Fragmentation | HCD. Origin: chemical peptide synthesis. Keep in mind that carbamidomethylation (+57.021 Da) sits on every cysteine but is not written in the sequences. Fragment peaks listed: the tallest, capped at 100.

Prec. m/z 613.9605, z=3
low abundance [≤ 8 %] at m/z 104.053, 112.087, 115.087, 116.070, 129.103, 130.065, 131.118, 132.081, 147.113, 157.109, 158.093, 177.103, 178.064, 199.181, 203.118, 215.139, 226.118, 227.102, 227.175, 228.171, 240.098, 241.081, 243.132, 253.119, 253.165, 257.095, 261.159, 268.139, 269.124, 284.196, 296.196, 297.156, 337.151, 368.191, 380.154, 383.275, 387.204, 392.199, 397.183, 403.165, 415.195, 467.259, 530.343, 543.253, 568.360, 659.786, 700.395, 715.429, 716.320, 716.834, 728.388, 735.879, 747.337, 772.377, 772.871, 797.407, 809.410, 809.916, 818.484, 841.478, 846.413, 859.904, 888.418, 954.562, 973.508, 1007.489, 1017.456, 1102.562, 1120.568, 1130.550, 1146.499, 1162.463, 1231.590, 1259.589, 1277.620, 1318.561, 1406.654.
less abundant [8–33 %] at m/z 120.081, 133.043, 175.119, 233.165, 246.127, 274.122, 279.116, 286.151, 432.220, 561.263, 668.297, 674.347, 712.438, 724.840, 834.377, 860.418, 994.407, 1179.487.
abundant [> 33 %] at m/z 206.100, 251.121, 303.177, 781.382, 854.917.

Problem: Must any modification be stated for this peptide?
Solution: None.

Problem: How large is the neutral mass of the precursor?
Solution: The value is 1838.860 Da, the product of (m/z − 1.00728) and 3.

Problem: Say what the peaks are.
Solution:
m/z 104.053: imm. M
m/z 112.087: imm. R-NH3
m/z 120.081: imm. F
m/z 133.043: imm. C(cam)
m/z 157.109: y1-H2O
m/z 158.093: y1-NH3
m/z 175.119: y1
m/z 199.181: int. LL-CO
m/z 215.139: int. LE-CO
m/z 227.175: int. LL
m/z 233.165: int. FL-CO
m/z 243.132: int. LE
m/z 246.127: int. CL-CO
m/z 251.121: a2
m/z 261.159: int. FL
m/z 274.122: int. CL
m/z 279.116: b2
m/z 286.151: y2-NH3
m/z 303.177: y2
m/z 383.275: int. LLR
m/z 392.199: b3
m/z 403.165: int. CLE
m/z 415.195: y3-NH3
m/z 432.220: y3
m/z 530.343: int. FLLR
m/z 543.253: y4-H2O
m/z 561.263: y4
m/z 659.786: y10-NH3^2+
m/z 668.297: y10^2+
m/z 674.347: y5
m/z 700.395: b6-H2O
m/z 716.320: y11-NH3^2+
m/z 724.840: y11^2+
m/z 772.377: y12-H2O^2+
m/z 772.871: y12-NH3^2+
m/z 781.382: y12^2+
m/z 834.377: y6
m/z 854.917: y13^2+
m/z 994.407: y7
m/z 1162.463: y9-NH3
m/z 1179.487: y9
m/z 1318.561: y10-NH3

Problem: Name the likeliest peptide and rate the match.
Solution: MFLLRGQCCLEEQR
Confidence: 0.99

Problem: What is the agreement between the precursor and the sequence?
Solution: That is an error of +0.4 ppm, since the calculated m/z is 613.9603.